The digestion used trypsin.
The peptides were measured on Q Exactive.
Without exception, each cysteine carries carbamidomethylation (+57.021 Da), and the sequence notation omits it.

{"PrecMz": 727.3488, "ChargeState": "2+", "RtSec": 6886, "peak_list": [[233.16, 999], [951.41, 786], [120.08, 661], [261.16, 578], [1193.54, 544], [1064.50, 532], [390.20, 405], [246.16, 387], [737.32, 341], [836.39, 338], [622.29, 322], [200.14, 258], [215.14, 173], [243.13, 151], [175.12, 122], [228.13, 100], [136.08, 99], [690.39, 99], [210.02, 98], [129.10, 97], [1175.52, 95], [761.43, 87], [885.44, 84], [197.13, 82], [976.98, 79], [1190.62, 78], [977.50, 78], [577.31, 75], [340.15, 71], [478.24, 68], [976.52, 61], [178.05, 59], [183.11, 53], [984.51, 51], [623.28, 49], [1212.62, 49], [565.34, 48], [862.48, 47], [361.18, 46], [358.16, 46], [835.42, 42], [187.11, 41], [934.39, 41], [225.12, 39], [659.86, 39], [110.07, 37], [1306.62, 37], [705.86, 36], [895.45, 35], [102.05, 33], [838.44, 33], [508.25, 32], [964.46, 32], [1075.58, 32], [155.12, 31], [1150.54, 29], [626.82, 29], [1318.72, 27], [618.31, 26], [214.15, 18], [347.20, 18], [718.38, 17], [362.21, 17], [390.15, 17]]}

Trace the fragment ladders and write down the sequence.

The 2+ precursor at m/z 727.3488 corresponds to a neutral mass of 1452.683 Da.

y ladder, read from the C-terminal end, beginning with water plus a proton (19.018):
y1 175.12: +156.10 = R
y2 246.16: +71.04 = A
y3 361.18: +115.02 = D
y4 508.25: +147.07 = F
y5 622.29: +114.04 = N
y6 737.32: +115.03 = D
y7 836.39: +99.07 = V
y8 951.41: +115.02 = D
y9 1064.50: +113.09 = L/I
y10 1193.54: +129.04 = E
y11 1306.62: +113.08 = L/I
Remainder from the last y ion to MH+: 147.07 = F

b ions read from the N-terminal end; the starting point is a proton (1.007):
b2 261.16: +260.15 = a gap that could be F + L/I
b3 390.20: +129.04 = E
b5 618.31: +228.11 = a gap that could be D + L/I, or E + V, or M + P

It matches FLEIDVDNFDAR, which is 1452.689 Da by calculation. The steps do not tell L from I, so the letters chosen there are not shown by the ladders.

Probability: 0.99
Annotation:
102.05  E immonium
120.08  F immonium
175.12  y1
215.14  internal LE-CO
225.12  internal LE-H2O
233.16  a2
243.13  internal LE
246.16  y2
261.16  b2
340.15  internal EID-H2O
358.16  internal EID
361.18  y3
362.21  a3
390.20  b3
508.25  y4
618.31  b5
622.29  y5
737.32  y6
836.39  y7
934.39  y8-NH3
951.41  y8
1064.50  y9
1175.52  y10-H2O
1193.54  y10
1306.62  y11
Probable second peptide in the scan: NLYDGVAEKDVNTALVMTAR (3+), giving b2 228.13, y3 347.20, y4 478.24, y5 577.31, y6 690.39, y7 761.43, y8 862.48, y9 976.52, y11 1190.62, y12 1318.72